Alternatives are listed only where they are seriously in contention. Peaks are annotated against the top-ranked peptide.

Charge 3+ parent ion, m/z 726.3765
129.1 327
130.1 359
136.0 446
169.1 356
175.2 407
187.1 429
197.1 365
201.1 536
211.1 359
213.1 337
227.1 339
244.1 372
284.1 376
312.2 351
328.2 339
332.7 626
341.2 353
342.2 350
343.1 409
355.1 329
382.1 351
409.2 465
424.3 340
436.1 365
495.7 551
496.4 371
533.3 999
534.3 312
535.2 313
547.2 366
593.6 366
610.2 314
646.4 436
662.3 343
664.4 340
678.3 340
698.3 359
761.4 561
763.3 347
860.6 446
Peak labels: none
Top hit: unknown

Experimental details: Biological source: Mus musculus. The mass spectrometer used for acquisition was Orbitrap Fusion Lumos. Expect fragment mass errors of up to 0.5 m/z.